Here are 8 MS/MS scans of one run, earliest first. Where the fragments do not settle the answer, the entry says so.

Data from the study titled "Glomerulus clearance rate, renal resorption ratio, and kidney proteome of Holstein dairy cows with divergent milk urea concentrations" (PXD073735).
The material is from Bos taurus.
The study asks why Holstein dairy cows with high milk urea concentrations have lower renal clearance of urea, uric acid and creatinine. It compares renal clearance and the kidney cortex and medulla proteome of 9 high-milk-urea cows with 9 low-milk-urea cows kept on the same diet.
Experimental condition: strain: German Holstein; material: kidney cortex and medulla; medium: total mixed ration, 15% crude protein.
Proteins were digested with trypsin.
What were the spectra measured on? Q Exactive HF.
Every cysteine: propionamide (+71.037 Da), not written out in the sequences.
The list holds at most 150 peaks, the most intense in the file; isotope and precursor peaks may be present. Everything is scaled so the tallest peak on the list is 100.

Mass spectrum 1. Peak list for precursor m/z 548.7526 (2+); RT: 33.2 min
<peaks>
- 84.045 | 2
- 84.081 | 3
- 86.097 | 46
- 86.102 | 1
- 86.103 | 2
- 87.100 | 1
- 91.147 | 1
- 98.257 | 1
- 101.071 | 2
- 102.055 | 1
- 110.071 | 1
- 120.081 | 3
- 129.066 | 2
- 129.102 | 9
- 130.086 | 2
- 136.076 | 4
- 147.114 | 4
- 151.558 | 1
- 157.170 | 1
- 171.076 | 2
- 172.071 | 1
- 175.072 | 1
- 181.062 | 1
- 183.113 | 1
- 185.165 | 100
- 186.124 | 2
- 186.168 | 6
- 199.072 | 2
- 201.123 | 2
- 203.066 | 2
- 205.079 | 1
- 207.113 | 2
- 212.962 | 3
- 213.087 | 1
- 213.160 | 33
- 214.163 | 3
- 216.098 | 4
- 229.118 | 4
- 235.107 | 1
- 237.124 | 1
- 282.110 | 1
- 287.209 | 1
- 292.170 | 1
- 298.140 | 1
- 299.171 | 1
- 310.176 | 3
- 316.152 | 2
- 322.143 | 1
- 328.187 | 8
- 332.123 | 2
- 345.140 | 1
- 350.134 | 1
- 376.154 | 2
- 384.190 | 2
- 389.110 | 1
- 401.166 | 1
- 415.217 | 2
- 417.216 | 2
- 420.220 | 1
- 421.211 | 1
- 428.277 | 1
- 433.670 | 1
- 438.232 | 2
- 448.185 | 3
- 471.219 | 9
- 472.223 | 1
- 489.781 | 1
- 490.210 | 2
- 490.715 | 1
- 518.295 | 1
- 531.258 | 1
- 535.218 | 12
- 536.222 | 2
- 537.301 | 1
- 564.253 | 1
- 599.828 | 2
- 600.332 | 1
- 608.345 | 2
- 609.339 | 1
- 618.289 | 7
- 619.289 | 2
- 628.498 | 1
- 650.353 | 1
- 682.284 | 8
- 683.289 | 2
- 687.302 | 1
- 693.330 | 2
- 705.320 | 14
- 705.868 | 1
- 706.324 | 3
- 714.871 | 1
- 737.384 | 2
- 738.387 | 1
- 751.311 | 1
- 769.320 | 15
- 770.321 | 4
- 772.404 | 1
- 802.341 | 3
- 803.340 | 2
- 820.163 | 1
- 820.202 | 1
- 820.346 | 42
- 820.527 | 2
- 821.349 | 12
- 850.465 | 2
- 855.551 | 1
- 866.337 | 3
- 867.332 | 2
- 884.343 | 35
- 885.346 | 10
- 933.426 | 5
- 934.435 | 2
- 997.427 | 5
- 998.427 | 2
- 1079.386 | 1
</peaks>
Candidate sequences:
  VLDSFSN[Ammonia-loss]GM[Oxidation]K 0.70
Ions assigned: immonium K-NH3 = 84.081, immonium L/I = 86.097, immonium L/I 13C = 87.100, immonium F = 120.081, y1-H2O = 129.102, y1-NH3 = 130.086, y1 = 147.114, int(DS-CO) = 175.072, a2 = 185.165, a2 13C = 186.168, int(LD-CO) = 201.123, int(DS) = 203.066, int(SF-CO) = 207.113, b2 = 213.160, b2 13C = 214.163, int(LD) = 229.118, int(SF) = 235.107, int(LDS-H2O) = 298.140, b3-H2O = 310.176, int(LDS) = 316.152, b3 = 328.187, int(FSN[Ammonia-loss]) = 332.123, int(DSF) = 350.134, y7-H2O++ = 376.154, y4-CH4SO = 384.190, int(SN[Ammonia-loss]GM[Oxidation]) = 389.110, b4 = 415.217, y8-H2O++ = 433.670, y4 = 448.185, y5-CH4SO = 471.219, y5-CH4SO 13C = 472.223, y9-H2O++ = 490.210, y9-H2O++ 13C = 490.715, y5 = 535.218, y5 13C = 536.222, y6-CH4SO = 618.289, y6-CH4SO 13C = 619.289, y6 = 682.284, y6 13C = 683.289, y7-CH4SO = 705.320, y7-CH4SO 13C = 706.324, y7-H2O = 751.311, y7 = 769.320, y7 13C = 770.321, y8-CH4SO = 820.346, y8-CH4SO 13C = 821.349, y8-H2O = 866.337, y8 = 884.343, y8 13C = 885.346, y9-CH4SO = 933.426, y9-CH4SO 13C = 934.435, y9 = 997.427, y9 13C = 998.427

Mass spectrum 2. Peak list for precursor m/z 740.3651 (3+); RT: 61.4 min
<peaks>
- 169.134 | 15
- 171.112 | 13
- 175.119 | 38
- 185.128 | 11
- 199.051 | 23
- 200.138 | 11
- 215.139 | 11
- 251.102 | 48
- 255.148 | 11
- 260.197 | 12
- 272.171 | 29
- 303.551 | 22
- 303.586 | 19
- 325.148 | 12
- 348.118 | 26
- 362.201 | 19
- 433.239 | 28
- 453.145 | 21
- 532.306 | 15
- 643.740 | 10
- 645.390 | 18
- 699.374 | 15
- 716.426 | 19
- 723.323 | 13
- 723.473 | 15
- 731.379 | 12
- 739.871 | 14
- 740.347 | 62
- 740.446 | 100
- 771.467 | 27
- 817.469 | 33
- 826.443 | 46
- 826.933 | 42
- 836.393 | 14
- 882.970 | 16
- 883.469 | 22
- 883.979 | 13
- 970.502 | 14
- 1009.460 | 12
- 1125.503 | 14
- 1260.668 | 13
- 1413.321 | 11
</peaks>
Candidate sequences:
  DYCLGPTHEEAITALVASQK at M+2 0.90
Ions assigned: a2 = 251.102, y3 = 362.201, y4 = 433.239, b3 = 453.145, y5 = 532.306, y6 = 645.390, y7 = 716.426, y8 = 817.469, y17++ = 882.970, y17++ 13C = 883.469

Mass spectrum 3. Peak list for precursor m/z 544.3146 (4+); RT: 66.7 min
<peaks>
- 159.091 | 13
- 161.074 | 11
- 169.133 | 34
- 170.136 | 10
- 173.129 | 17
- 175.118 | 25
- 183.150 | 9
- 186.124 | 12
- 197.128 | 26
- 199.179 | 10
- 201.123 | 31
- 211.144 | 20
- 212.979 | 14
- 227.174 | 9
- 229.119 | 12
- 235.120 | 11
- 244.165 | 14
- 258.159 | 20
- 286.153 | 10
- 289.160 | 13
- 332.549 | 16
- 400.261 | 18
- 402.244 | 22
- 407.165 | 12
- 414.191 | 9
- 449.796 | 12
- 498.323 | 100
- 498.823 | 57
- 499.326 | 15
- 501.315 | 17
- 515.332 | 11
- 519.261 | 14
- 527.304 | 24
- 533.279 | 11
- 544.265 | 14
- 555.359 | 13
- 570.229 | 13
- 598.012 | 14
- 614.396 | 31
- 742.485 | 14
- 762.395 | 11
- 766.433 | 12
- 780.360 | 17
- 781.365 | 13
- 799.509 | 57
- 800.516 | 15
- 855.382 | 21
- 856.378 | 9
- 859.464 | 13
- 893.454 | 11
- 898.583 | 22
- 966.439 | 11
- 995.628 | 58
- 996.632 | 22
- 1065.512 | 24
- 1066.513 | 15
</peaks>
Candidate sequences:
  VWPHGDYPLIPVGKLVLNR at M+1 0.99
Ions assigned: immonium W = 159.091, int(PV-CO) = 169.133, int(PV-CO) 13C = 170.136, y1 = 175.118, int(PL-CO) = 183.150, int(GK) = 186.124, int(PV) = 197.128, int(LI-CO) = 199.179, int(PL) = 211.144, int(LI) = 227.174, int(PH) = 235.120, a2 = 258.159, b2 = 286.153, y2 = 289.160, y9+++ = 332.549, y7++ = 400.261, y3 = 402.244, int(PHGD) = 407.165, y8++ = 449.796, y9++ = 498.323, y9++ 13C = 498.823, y9++ 13C2 = 499.326, y4 = 501.315, int(PHGDY) = 570.229, y5 = 614.396, y6 = 742.485, y7 = 799.509, y7 13C = 800.516, b7 = 855.382, b7 13C = 856.378, y8 = 898.583, y9 = 995.628, y9 13C = 996.632, b9 = 1065.512, b9 13C = 1066.513

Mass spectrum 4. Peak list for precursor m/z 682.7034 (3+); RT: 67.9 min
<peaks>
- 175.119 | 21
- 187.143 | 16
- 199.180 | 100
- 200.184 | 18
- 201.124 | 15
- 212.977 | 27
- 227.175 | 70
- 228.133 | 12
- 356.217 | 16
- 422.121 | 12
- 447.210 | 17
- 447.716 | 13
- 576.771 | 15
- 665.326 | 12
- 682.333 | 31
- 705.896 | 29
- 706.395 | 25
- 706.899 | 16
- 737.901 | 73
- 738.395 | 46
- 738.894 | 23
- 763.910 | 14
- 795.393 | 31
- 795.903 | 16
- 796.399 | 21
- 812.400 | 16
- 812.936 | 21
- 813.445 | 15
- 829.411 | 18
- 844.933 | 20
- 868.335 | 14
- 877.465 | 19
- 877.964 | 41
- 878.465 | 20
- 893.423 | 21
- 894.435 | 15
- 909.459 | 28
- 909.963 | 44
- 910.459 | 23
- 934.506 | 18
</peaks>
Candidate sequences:
  LLEVDNRVVLPMEM[Oxidation]TIR at M+2 0.80
  LLEVDNRVVLPM[Oxidation]EMTIR at M+2 0.10
Ions assigned under the best match: y1 = 175.119, a2 = 199.180, a2 13C = 200.184, b2 = 227.175, b3 = 356.217, y7++ = 447.210, y5 = 665.326, y12-CH4SO++ = 705.896, y12-CH4SO++ 13C = 706.395, y12-CH4SO++ 13C2 = 706.899, y12++ = 737.901, y13++ = 795.393, y14++ = 844.933, y15-CH4SO++ = 877.465, y15-CH4SO++ 13C = 877.964, y15-CH4SO++ 13C2 = 878.465, y7 = 893.423, y15++ = 909.459, y15++ 13C = 909.963, y15++ 13C2 = 910.459

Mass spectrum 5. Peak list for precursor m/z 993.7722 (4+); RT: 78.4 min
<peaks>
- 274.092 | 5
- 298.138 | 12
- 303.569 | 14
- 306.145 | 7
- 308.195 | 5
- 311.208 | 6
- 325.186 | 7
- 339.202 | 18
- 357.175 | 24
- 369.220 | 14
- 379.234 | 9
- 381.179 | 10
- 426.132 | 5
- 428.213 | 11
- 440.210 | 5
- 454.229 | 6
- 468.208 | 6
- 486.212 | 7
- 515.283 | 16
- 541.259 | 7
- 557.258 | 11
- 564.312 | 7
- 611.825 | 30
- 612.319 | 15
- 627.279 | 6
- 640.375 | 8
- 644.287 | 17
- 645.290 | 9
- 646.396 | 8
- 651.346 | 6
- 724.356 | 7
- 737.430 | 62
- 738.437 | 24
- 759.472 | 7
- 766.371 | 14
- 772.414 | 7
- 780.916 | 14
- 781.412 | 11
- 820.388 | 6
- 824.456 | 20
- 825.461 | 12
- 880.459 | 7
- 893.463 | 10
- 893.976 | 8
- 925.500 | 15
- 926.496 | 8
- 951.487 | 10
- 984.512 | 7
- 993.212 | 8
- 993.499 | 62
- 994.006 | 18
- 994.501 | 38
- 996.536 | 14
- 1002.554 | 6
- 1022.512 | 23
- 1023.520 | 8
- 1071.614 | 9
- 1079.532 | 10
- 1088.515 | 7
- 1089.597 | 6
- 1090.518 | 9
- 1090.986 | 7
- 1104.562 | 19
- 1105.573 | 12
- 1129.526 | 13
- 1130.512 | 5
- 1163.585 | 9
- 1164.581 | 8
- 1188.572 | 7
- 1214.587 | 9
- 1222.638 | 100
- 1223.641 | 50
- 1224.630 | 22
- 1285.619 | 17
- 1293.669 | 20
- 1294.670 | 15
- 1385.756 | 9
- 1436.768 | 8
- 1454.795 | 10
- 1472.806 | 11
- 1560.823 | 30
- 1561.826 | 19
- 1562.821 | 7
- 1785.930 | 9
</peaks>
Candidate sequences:
  DLQAESPPLAGPLLNGAPVQESPQPGLAPEATSPPASPLR at M+2 0.75
  DLQAESPPLAGPLLN[Deamidated]GAPVQESPQPGLAPEATSPPASPLR at M+1 0.15
Ions assigned under the best match: int(APE) = 298.138, int(PPL) = 308.195, int(PVQ) = 325.186, int(PLAG) = 339.202, b3 = 357.175, y7++ = 369.220, int(PPLA) = 379.234, b4 = 428.213, int(PVQE) = 454.229, int(PVQES) = 541.259, b5 = 557.258, int(PQPGLA) = 564.312, y12++ = 611.825, y6 = 640.375, b6 = 644.287, b6 13C = 645.290, y7 = 737.430, y7 13C = 738.437, y16-NH3++ = 772.414, y16++ = 780.916, y16++ 13C = 781.412, b8-H2O = 820.388, y8 = 824.456, y8 13C = 825.461, y18++ = 893.463, y9 = 925.500, y9 13C = 926.496, b9 = 951.487, y10 = 996.536, b10 = 1022.512, b10 13C = 1023.520, b11 = 1079.532, y23++ = 1163.585, y12 = 1222.638, y12 13C = 1223.641, y13 = 1293.669, y13 13C = 1294.670, b14-NH3 = 1385.756, y16 = 1560.823, y16 13C = 1561.826, y16 13C2 = 1562.821, y18 = 1785.930

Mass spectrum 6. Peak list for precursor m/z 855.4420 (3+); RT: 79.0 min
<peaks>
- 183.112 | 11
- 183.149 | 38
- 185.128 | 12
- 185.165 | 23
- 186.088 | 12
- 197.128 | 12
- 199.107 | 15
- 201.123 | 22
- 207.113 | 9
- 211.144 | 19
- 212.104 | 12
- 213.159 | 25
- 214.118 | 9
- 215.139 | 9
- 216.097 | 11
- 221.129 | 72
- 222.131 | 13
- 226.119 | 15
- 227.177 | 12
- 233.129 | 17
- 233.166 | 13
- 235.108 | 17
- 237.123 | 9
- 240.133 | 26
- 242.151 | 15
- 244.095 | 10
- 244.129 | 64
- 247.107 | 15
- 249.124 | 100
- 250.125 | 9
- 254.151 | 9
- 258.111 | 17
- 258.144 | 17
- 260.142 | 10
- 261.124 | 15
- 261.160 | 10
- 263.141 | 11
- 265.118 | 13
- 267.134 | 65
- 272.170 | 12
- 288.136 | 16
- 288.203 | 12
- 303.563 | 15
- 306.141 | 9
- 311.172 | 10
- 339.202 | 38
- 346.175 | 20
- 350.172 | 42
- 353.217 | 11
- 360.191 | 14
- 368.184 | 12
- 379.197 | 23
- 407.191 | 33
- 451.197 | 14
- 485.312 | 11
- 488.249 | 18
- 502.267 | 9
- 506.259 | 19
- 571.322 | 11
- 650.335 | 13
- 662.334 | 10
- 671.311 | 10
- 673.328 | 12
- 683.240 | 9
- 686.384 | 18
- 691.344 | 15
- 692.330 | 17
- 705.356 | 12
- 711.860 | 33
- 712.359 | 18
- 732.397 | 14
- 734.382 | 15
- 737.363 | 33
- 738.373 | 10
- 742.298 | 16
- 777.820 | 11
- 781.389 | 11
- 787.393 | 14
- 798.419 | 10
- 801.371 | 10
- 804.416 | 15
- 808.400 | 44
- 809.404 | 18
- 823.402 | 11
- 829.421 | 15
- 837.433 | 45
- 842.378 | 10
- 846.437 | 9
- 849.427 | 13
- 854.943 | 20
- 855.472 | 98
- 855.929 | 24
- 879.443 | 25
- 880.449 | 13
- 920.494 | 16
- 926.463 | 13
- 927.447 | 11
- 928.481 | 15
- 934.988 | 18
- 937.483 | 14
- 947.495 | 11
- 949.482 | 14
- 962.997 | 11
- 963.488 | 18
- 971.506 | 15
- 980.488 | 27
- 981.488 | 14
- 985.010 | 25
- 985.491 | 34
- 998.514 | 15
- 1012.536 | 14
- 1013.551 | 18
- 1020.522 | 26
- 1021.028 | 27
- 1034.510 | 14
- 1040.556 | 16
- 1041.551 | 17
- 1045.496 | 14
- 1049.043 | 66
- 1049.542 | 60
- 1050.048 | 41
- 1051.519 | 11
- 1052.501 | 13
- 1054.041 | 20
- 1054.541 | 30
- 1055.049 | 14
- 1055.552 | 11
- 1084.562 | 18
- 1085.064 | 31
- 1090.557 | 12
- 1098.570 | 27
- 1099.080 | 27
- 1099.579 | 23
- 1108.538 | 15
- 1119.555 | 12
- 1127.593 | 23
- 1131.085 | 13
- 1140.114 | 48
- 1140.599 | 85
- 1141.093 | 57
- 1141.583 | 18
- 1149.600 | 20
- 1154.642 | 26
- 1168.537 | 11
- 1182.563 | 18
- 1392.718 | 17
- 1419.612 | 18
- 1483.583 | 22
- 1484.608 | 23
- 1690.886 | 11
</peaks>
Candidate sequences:
  TAAYVNAIEKVFRVYNEAGVTFT at M+1 0.99
Ions assigned: b3-H2O = 226.119, int(GVT-H2O) = 240.133, b3 = 244.129, y2-H2O = 249.124, y2-H2O 13C = 250.125, int(GVT) = 258.144, y2 = 267.134, y3-H2O = 350.172, y3 = 368.184, a4 = 379.197, b4 = 407.191, b5-H2O = 488.249, b5 = 506.259, b7-H2O = 673.328, b7 = 691.344, b13++ = 732.397, b8-NH3 = 787.393, b8 = 804.416, parent-NH3+++ = 849.427, b16++ = 920.494, y16-NH3++ = 928.481, y17-H2O++ = 963.488, b17++ = 985.010, b18++ = 1020.522, b18++ 13C = 1021.028, b19++ = 1049.043, b19++ 13C = 1049.542, b19++ 13C2 = 1050.048, b20++ = 1098.570, b20++ 13C = 1099.080, b20++ 13C2 = 1099.579, b21-H2O++ = 1140.114, b21-NH3++ = 1140.599, b21-NH3++ 13C = 1141.093

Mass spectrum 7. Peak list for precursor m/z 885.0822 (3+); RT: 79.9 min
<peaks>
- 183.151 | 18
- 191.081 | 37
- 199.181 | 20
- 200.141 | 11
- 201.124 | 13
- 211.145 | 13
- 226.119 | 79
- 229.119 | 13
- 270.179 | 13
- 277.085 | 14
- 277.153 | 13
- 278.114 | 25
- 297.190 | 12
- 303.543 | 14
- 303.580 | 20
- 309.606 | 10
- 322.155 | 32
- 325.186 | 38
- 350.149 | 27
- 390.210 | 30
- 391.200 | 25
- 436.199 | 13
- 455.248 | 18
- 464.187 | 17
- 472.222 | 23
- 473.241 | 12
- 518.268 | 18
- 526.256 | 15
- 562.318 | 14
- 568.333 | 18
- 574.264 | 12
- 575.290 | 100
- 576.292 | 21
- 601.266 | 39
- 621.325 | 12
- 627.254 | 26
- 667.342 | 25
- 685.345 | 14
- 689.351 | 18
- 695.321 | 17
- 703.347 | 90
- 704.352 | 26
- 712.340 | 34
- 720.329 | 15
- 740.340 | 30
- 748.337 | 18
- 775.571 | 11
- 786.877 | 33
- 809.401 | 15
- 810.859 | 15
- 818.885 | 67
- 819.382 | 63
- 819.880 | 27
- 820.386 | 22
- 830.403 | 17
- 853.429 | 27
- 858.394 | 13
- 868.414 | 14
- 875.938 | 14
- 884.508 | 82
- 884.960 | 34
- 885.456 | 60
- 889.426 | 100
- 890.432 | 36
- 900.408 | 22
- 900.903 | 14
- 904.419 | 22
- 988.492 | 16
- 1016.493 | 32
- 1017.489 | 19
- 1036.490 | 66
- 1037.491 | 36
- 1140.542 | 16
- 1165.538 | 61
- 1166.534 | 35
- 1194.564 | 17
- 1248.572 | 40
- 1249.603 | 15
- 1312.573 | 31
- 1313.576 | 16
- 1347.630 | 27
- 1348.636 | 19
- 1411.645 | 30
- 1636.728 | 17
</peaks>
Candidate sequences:
  YWGGYILYPQVM[Oxidation]EFWQGQTNR at M+1 0.99
Ions assigned: int(PQ) = 226.119, int(M[Oxidation]E) = 277.085, int(YI) = 277.153, int(GGY) = 278.114, a2 = 322.155, int(PQV) = 325.186, b2 = 350.149, y3 = 390.210, int(GGYI) = 391.200, a4 = 436.199, b4 = 464.187, int(PQVM[Oxidation]) = 472.222, y4 = 518.268, y9-H2O++ = 574.264, y5 = 575.290, y5 13C = 576.292, int(PQVM[Oxidation]E) = 601.266, b5 = 627.254, y6-H2O = 685.345, y6 = 703.347, y6 13C = 704.352, a6 = 712.340, b6 = 740.340, int(PQVM[Oxidation]EF) = 748.337, y13-CH4SO++ = 786.877, y13++ = 818.885, y13++ 13C = 819.382, y13++ 13C2 = 819.880, y13++ 13C3 = 820.386, b7 = 853.429, y14-CH4SO++ = 868.414, y7 = 889.426, y7 13C = 890.432, y14++ = 900.408, y14++ 13C = 900.903, a8 = 988.492, b8 = 1016.493, b8 13C = 1017.489, y8 = 1036.490, y8 13C = 1037.491, y9 = 1165.538, y9 13C = 1166.534, y10-CH4SO = 1248.572, y10 = 1312.573, y10 13C = 1313.576, y11 = 1411.645

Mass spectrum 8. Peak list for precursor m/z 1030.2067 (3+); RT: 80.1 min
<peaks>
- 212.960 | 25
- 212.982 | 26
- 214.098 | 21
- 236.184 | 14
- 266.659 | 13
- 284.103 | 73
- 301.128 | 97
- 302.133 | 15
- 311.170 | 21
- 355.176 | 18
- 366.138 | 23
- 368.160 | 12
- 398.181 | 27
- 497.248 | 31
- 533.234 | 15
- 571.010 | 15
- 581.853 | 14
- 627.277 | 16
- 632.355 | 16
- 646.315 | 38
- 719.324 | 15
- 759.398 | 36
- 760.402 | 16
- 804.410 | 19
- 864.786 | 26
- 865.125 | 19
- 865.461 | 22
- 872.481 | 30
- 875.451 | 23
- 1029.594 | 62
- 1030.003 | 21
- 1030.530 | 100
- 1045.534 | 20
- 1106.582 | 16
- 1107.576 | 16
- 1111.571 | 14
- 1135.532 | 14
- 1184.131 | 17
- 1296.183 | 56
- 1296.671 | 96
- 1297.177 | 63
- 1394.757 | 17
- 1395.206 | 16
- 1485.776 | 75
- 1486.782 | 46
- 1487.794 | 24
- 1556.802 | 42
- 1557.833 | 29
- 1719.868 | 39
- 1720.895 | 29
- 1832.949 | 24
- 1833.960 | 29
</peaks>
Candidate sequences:
  WNPVPGASGYLILYAPLTEGLAGDEKEVK at M+1 0.90
Ions assigned: b2-NH3 = 284.103, b2 = 301.128, b2 13C = 302.133, int(NPV) = 311.170, b3 = 398.181, b4 = 497.248, int(PGASGY) = 533.234, y5 = 632.355, y7 = 804.410, y8 = 875.451, y10 = 1045.534, y25++ = 1296.183, y14 = 1485.776, y14 13C = 1486.782, y14 13C2 = 1487.794, y15 = 1556.802, y16 = 1719.868, y17 = 1832.949, y17 13C = 1833.960